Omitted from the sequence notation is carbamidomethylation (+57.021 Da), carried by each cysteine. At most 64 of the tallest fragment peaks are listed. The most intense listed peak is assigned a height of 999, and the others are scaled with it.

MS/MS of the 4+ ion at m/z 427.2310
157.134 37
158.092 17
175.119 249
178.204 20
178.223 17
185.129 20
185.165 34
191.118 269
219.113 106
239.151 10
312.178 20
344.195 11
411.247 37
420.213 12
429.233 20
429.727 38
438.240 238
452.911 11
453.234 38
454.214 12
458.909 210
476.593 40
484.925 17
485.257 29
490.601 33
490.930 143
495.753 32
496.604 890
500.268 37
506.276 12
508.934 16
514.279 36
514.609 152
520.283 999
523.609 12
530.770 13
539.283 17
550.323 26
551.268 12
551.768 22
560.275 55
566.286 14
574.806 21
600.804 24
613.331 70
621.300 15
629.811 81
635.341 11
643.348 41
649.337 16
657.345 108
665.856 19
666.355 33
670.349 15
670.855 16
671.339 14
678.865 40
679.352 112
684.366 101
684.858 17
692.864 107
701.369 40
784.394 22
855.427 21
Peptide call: FALVREDGGGHRVHR [confident, 99%]
PTMs: none; Intensity explained: 70%; Cleavages seen: 9 of 14; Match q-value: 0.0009; Observed mass: 1704.895 Da; Residues whose order the peaks leave open: V4-R5, G8-R12
Interpreted peaks: 157.134 [int. AL-CO], 158.092 [y1-NH3+], 175.119 [y1+], 185.129 [int. AL], 191.118 [a2+], 219.113 [b2+], 312.178 [y2+], 344.195 [y5-NH3++], 411.247 [y3+], 429.727 [y8-NH3++], 438.240 [y8++], 458.909 [y12+++], 495.753 [y9++], 496.604 [y13+++], 520.283 [y14+++], 550.323 [y4-NH3+], 551.268 [y10-H2O++], 560.275 [y10++], 629.811 [y11-NH3++], 679.352 [y12-NH3++]

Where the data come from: Organism of origin: Macaca mulatta. Sample details: material: depleted plasma; health: cortical injury of primary motor cortex; time: 14 days after injury (before second infusion). The digestion used trypsin. Precursors were fragmented using HCD; instrument: Orbitrap Fusion Lumos.